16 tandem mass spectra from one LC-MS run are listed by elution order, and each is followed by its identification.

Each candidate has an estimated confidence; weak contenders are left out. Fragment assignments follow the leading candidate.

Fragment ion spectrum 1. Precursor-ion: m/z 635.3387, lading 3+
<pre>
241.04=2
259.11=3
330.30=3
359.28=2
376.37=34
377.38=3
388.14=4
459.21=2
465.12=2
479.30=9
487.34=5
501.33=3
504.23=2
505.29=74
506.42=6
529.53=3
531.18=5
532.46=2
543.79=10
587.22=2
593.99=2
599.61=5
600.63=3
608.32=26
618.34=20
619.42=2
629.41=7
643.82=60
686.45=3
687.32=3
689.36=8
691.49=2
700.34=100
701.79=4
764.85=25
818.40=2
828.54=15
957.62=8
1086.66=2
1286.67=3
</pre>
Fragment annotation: 376.37: y1+, 505.29: y2+, 618.34: y3+, 689.36: y4+, 818.40: y5+, 359.28: b1+, 501.33: b3+, 828.54: b6+, 957.62: b7+, 479.30: b7++, 1086.66: b8+, 543.79: b8++, 608.32: b9++, 1286.67: b10+, 643.82: b10++, 487.34: y2-H2O+, 700.34: b5+ or b11++, 377.38: y1+ M+1, 506.42: y2+ M+1, 619.42: y3+ M+1
Putative peptide: [TMT6plex]-EAAQAQEEEAIEK[TMT6plex]
P(correct): 0.99
Molecular formula: C75[13C]8H136N18[15N]2O30 | Observed mass: 1902.994 Da

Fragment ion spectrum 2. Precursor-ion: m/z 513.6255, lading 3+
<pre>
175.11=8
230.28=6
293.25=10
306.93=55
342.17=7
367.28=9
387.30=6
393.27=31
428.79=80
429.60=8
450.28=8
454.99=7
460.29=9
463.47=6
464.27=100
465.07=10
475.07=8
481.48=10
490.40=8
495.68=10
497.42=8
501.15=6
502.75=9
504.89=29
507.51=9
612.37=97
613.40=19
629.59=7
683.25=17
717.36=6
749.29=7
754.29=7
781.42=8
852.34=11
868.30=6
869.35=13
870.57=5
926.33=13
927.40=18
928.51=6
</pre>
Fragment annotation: 175.11: y1+, 387.30: y3+, 612.37: y5+, 683.25: y6+, 342.17: y6++, 754.29: y7+, 869.35: y8+, 926.33: y9+, 367.28: b1+, 393.27: b5++, 428.79: b6++, 927.40: b7+, 852.34: y8-NH3+, 306.93: y5++ or b3++, 507.51: precursor-H2O+++, 928.51: b7+ M+1
Putative peptide: [TMT6plex]-HFVGDAAPQLVR
P(correct): 0.99
Molecular formula: C67[13C]4H112N19[15N]O18 | Observed mass: 1537.855 Da

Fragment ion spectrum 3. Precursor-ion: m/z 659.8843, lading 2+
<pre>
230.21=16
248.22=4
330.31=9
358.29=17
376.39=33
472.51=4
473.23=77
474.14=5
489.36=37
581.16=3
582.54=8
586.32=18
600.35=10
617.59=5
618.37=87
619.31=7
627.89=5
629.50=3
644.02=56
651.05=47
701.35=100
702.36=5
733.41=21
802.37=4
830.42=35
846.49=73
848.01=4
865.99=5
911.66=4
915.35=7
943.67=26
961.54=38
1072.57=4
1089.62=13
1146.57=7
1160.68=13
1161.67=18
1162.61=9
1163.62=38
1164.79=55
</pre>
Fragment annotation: 376.39: y1+, 489.36: y2+, 618.37: y3+, 733.41: y4+, 846.49: y5+, 961.54: y6+, 473.23: b2+, 586.32: b3+, 701.35: b4+, 830.42: b5+, 600.35: y3-H2O+, 330.31: a1+, 802.37: a5+, 358.29: b1+ or y1-H2O+, 943.67: b6+ or y6-H2O+, 651.05: precursor-H2O++, 474.14: b2+ M+1, 619.31: y3+ M+1, 702.36: b4+ M+1
Putative peptide: [TMT6plex]-QDLDELK[TMT6plex]
P(correct): 0.99
Molecular formula: C52[13C]8H101N11[15N]2O19 | Observed mass: 1317.754 Da

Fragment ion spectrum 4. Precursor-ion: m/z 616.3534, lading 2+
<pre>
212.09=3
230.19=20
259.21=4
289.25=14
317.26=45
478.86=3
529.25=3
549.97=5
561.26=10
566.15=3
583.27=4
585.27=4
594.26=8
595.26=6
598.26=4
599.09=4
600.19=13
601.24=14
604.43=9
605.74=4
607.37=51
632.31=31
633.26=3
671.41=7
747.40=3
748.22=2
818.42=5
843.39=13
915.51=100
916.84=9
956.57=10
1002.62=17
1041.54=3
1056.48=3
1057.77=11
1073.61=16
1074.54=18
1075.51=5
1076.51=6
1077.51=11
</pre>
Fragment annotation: 600.19: y5+, 671.41: y6+, 818.42: y7+, 915.51: y8+, 317.26: b1+, 561.26: b3+, 632.31: b4+, 843.39: b6+, 956.57: b7+, 1057.77: b8+, 259.21: y2-NH3+, 583.27: y5-NH3+, 289.25: a1+, 604.43: a4+, 607.37: precursor-H2O++, 633.26: b4+ M+1
Putative peptide: [TMT6plex]-SPFAPNLTR
P(correct): 0.99
Molecular formula: C53[13C]4H91N14[15N]O15 | Observed mass: 1230.692 Da

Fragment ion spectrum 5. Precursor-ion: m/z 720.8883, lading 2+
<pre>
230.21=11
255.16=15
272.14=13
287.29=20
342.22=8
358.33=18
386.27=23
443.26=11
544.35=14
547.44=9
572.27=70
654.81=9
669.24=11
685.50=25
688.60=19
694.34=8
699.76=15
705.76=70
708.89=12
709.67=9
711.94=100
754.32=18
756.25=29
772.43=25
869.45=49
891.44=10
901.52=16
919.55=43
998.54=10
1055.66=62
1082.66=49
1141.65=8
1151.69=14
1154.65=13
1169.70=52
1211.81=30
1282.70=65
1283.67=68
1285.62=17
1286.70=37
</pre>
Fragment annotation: 272.14: y2+, 669.24: y5+, 756.25: y6+, 869.45: y7+, 998.54: y8+, 1055.66: y9+, 1154.65: y10+, 287.29: b1+, 386.27: b2+, 443.26: b3+, 572.27: b4+, 685.50: b5+, 772.43: b6+, 919.55: b7+, 1082.66: b8+, 1169.70: b9+, 255.16: y2-NH3+, 342.22: y3-NH3+, 901.52: b7-H2O+, 1151.69: b9-H2O+, 358.33: a2+, 544.35: a4+, 1141.65: a9+, 711.94: precursor-H2O++
Putative peptide: [TMT6plex]-GVGEISFYSPR
P(correct): 0.99
Molecular formula: C63[13C]4H102N15[15N]O19 | Observed mass: 1439.762 Da

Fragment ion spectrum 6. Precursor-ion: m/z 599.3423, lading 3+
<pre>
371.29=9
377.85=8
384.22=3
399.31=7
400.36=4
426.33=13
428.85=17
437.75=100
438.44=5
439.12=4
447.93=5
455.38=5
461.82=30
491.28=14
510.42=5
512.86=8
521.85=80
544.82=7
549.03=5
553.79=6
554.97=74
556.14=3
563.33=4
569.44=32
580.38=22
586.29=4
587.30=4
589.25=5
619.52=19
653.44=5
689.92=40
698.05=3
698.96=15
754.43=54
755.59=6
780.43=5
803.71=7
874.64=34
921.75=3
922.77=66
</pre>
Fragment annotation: 491.28: y2+, 619.52: y3+, 874.64: y6+, 437.75: y6++, 521.85: y8++, 586.29: b3+, 754.43: b5+, 426.33: b6++, 922.77: b7+, 461.82: b7++, 510.42: b8++, 653.44: b11++, 428.85: y6-H2O++, 512.86: y8-H2O++, 580.38: b10-H2O++, 755.59: b5+ M+1
Putative peptide: [TMT6plex]-LWGPAPAPSAQK[TMT6plex]D
P(correct): 0.98
Molecular formula: C77[13C]8H132N18[15N]2O22 | Observed mass: 1795.005 Da

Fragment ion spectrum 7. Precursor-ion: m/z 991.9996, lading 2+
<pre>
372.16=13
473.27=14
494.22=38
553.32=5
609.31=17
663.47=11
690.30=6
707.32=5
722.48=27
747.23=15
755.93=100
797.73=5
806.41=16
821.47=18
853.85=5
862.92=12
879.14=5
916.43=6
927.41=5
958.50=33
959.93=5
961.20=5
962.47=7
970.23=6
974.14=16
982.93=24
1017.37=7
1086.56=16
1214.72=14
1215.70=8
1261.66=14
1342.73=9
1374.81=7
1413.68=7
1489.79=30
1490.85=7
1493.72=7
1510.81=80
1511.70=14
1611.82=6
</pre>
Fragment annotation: 494.22: y4+, 609.31: y5+, 722.48: y6+, 821.47: y7+, 958.50: y8+, 1086.56: y9+, 1214.72: y10+, 1342.73: y11+, 1413.68: y12+, 707.32: y12++, 1510.81: y13+, 755.93: y13++, 1611.82: y14+, 806.41: y14++, 862.92: y15++, 927.41: y16++, 372.16: b3+, 473.27: b4+, 1261.66: b11+, 1374.81: b12+, 1489.79: b13+, 1493.72: y13-NH3+, 553.32: b5-NH3+, 982.93: precursor-H2O++, 1215.70: y10+ M+1, 1490.85: b13+ M+1, 1511.70: y13+ M+1
Putative peptide: [Acetyl]-SELTPAQQQHVLDFTAR
P(correct): 0.99
Molecular formula: C86H135N25O29 | Observed mass: 1981.985 Da

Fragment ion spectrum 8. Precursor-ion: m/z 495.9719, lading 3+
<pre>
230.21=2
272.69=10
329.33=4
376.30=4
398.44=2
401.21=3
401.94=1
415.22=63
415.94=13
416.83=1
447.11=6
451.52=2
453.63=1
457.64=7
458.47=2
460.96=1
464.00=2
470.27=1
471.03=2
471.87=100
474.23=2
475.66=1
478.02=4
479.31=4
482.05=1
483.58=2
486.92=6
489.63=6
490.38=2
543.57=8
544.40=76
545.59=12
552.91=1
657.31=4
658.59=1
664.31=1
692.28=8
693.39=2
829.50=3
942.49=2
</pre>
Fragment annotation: 376.30: y1+, 447.11: y2+, 544.40: y3+, 272.69: y3++, 657.31: y4+, 329.33: y4++, 474.23: b2+, 692.28: b4+, 829.50: b5+, 415.22: b5++, 942.49: b6+, 545.59: y3+ M+1, 693.39: b4+ M+1
Putative peptide: [TMT6plex]-MLAFHLPAK[TMT6plex]
P(correct): 0.99
Molecular formula: C65[13C]8H118N14[15N]2O14S | Observed mass: 1484.894 Da

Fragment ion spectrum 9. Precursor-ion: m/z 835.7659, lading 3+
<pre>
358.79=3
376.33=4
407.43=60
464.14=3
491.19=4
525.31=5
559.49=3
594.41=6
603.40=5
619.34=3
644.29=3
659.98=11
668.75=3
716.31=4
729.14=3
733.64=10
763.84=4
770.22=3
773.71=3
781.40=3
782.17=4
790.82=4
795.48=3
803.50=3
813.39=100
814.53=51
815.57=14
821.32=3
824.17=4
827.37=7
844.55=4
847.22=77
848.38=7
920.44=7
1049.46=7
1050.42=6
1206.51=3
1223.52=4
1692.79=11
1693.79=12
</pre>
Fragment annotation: 376.33: y1+, 491.19: y2+, 619.34: y3+, 358.79: y4++, 813.39: y5+, 407.43: y5++, 729.14: y11++, 821.32: b5+, 920.44: b6+, 1049.46: b7+, 1223.52: b9+, 668.75: b10++, 733.64: b11++, 790.82: b12++, 1692.79: b13+, 847.22: b13++, 795.48: y5-H2O+, 603.40: b9-H2O++, 659.98: b10-H2O++, 781.40: b12-H2O++, 814.53: y5+ M+1, 1693.79: b13+ M+1
Putative peptide: [TMT6plex]-VEM[Oxidation]ESVESSLENLPPQDK[TMT6plex]
P(correct): 0.99
Molecular formula: C101[13C]8H179N23[15N]2O39S | Observed mass: 2504.276 Da

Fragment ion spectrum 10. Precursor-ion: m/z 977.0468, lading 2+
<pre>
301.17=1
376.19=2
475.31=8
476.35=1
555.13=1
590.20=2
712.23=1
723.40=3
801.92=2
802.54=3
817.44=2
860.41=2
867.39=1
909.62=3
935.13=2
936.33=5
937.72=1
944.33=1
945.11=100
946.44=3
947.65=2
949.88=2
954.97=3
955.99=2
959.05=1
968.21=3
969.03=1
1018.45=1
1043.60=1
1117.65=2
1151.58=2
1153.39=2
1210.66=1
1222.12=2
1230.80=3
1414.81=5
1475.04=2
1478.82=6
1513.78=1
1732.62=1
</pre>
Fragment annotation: 376.19: y1+, 475.31: y2+, 817.44: y5+, 860.41: b6+, 1478.82: b11+, 968.21: precursor-H2O++, 476.35: y2+ M+1
Putative peptide: [TMT6plex]-GQGM[Oxidation]IQIYNLDVK[TMT6plex]
P(correct): 0.90
Molecular formula: C81[13C]8H147N19[15N]2O25S | Observed mass: 1952.079 Da

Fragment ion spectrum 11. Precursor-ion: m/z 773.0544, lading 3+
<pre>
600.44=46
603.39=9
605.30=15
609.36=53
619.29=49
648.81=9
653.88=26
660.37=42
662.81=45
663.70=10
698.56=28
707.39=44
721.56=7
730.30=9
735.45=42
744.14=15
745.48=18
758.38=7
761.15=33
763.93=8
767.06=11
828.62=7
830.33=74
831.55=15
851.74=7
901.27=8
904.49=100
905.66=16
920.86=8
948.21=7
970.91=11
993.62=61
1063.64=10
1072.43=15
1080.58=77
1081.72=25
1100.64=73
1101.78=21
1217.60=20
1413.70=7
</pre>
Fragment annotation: 830.33: y7+, 993.62: y8+, 1080.58: y9+, 1217.60: y10+, 609.36: y10++, 1413.70: y12+, 707.39: y12++, 603.39: b3+, 660.37: b4+, 904.49: b6+, 1100.64: b8+, 619.29: b9++, 662.81: b10++, 901.27: b14++, 1072.43: b17++, 698.56: y12-H2O++, 970.91: y17-H2O++, 735.45: b11-H2O++, 745.48: a5+, 653.88: b10-H2O++ or y17+++, 767.06: precursor-H2O+++, 905.66: b6+ M+1, 1081.72: y9+ M+1, 1101.78: b8+ M+1
Putative peptide: [TMT6plex]-ELMGLMPVHSYGPC[Carbamidomethyl]LNNR
P(correct): 0.99
Molecular formula: C97[13C]4H162N27[15N]O28S3 | Observed mass: 2316.141 Da

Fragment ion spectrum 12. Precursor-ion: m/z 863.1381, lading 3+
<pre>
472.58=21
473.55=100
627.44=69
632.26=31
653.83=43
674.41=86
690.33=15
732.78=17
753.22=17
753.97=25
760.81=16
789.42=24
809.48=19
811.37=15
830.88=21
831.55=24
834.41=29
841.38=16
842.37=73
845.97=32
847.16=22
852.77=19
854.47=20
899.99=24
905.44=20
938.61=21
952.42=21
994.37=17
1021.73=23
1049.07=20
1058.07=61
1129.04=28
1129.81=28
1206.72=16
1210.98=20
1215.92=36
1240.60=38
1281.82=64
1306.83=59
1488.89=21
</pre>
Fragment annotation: 473.55: y2+, 789.42: y5+, 952.42: y6+, 1306.83: y10+, 653.83: y10++, 627.44: b4+, 938.61: b7+, 1281.82: b12+, 690.33: b13++, 899.99: b17++, 994.37: b19++, 1058.07: b20++, 1021.73: y19-H2O++, 632.26: b12-H2O++, 809.48: b16-H2O++, 1049.07: b20-H2O++, 732.78: y12++ or y4+, 753.22: b15-H2O++ or y13-NH3++
Putative peptide: [TMT6plex]-SNPVPTLAGGSAPGSLYGMQPK[TMT6plex]
P(correct): 0.90
Molecular formula: C109[13C]8H189N27[15N]2O34S | Observed mass: 2586.392 Da

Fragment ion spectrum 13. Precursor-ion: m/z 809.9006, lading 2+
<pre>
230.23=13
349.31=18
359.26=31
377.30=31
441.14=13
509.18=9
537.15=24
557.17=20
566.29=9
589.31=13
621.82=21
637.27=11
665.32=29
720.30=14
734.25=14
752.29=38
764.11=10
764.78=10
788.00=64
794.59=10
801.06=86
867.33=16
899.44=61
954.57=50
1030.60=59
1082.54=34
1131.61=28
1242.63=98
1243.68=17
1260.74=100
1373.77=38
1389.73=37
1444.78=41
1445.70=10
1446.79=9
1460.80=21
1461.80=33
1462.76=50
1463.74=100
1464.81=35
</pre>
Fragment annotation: 359.26: y3+, 589.31: y5+, 720.30: y6+, 867.33: y7+, 954.57: y8+, 1082.54: y9+, 1242.63: y10+, 621.82: y10++, 377.30: b1+, 537.15: b2+, 665.32: b3+, 752.29: b4+, 899.44: b5+, 1030.60: b6+, 1131.61: b7+, 1260.74: b8+, 1373.77: b9+, 1444.78: b10+, 349.31: a1+, 637.27: a3+, 801.06: precursor-H2O++, 1243.68: y10+ M+1, 1445.70: b10+ M+1
Putative peptide: [TMT6plex]-FC[Carbamidomethyl]QSFMTELAR
P(correct): 0.99
Molecular formula: C68[13C]4H112N17[15N]O20S2 | Observed mass: 1617.787 Da

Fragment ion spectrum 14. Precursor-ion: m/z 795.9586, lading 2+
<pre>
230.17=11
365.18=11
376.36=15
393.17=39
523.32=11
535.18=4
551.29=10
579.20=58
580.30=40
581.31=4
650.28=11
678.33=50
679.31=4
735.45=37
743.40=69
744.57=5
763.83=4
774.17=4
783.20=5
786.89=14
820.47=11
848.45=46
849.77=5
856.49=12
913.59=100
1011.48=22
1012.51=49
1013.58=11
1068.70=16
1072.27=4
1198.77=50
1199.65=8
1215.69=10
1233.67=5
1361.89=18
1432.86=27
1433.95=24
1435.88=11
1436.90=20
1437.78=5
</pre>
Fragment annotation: 376.36: y1+, 523.32: y2+, 743.40: y4+, 856.49: y5+, 913.59: y6+, 1012.51: y7+, 1198.77: y8+, 393.17: b1+, 579.20: b2+, 678.33: b3+, 735.45: b4+, 848.45: b5+, 1011.48: b6+, 1068.70: b7+, 1215.69: b8+, 365.18: a1+, 551.29: a2+, 650.28: a3+, 820.47: a5+, 786.89: precursor-H2O++, 679.31: b3+ M+1, 744.57: y4+ M+1, 1013.58: y7+ M+1, 1199.65: y8+ M+1
Putative peptide: [TMT6plex]-YWVGIYGFK[TMT6plex]
P(correct): 0.99
Molecular formula: C75[13C]8H117N13[15N]2O16 | Observed mass: 1589.903 Da

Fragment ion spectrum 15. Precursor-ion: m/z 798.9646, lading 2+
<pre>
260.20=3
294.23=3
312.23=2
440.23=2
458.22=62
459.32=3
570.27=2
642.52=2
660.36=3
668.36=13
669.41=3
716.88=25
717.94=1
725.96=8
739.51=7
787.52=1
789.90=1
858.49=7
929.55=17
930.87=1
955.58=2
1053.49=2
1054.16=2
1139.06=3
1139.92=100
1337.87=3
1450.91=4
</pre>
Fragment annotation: 260.20: y2+, 458.22: y4+, 668.36: y6+, 739.51: y7+, 955.58: y9+, 642.52: b3+, 858.49: b5+, 929.55: b6+, 1139.92: b8+, 1337.87: b10+, 1450.91: b11+, 440.23: y4-H2O+, 459.32: y4+ M+1, 669.41: y6+ M+1
Putative peptide: [TMT6plex]-IWLSEAPIPTLQ
P(correct): 0.99
Molecular formula: C73[13C]4H122N15[15N]O20 | Observed mass: 1595.915 Da

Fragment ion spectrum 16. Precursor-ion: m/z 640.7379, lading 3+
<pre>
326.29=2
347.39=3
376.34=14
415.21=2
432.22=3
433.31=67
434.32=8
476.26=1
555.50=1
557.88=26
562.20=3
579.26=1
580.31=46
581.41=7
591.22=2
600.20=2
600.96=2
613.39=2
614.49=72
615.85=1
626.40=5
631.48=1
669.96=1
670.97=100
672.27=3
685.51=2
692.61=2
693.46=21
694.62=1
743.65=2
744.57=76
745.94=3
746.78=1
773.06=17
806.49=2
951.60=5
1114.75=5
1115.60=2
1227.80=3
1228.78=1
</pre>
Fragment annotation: 376.34: y1+, 433.31: y2+, 580.31: y3+, 693.46: y4+, 347.39: y4++, 626.40: b4+, 951.60: b7+, 1114.75: b8+, 557.88: b8++, 1227.80: b9+, 614.49: b9++, 670.97: b10++, 744.57: b11++, 773.06: b12++, 434.32: y2+ M+1, 581.41: y3+ M+1, 694.62: y4+ M+1, 1115.60: b8+ M+1, 1228.78: b9+ M+1
Putative peptide: [TMT6plex]-LVIAPLDYIIFGK[TMT6plex]
P(correct): 0.99
Molecular formula: C89[13C]8H156N16[15N]2O21 | Observed mass: 1919.192 Da

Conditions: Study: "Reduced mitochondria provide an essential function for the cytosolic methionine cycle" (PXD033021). Taxonomy: Paratrimastix pyriformis. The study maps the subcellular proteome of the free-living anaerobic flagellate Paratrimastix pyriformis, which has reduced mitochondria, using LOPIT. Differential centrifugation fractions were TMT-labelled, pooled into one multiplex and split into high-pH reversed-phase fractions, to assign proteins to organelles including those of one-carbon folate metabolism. Conditions of this sample: material: cells; tmt channels: differential centrifugation subcellular fractions (LOPIT). Digestion protease: trypsin. Measured on Orbitrap Fusion (CID). The fragment scans are low resolution (about ±0.5 m/z).